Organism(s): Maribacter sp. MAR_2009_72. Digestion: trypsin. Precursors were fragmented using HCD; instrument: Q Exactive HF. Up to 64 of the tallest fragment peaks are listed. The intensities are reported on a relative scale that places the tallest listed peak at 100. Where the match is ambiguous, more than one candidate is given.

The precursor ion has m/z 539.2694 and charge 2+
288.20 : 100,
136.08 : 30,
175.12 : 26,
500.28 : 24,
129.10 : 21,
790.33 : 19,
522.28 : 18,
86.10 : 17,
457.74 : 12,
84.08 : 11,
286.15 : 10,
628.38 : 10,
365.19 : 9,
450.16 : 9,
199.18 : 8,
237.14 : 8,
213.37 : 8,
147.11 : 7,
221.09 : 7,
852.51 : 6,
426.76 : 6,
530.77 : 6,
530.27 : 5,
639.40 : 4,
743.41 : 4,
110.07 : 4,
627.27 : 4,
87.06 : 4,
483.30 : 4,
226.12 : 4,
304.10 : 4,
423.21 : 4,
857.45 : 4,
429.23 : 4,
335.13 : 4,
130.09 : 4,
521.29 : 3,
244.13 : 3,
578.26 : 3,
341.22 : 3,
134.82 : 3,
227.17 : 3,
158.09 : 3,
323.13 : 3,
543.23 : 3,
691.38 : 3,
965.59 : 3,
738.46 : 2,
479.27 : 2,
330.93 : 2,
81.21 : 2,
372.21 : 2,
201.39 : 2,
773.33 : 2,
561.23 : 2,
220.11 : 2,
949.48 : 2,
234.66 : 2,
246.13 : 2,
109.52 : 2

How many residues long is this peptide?
Its length is 9 residues.

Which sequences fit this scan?
  YGNDKPDIR, firm, 99%

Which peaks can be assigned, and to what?
84.08: K-NH3 immonium, 86.10: L/I immonium, 87.06: N immonium, 136.08: Y immonium, 158.09: y1-NH3, 175.12: y1, 221.09: b2, 244.13: DK internal, 288.20: y2, 335.13: b3, 372.21: y6^2+, 429.23: y7^2+, 450.16: b4, 457.74: y8^2+, 500.28: y4, 561.23: b5-NH3, 578.26: b5, 628.38: y5, 743.41: y6, 790.33: b7, 857.45: y7

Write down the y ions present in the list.
y1, y2, y4, y5, y6, y7 and y8.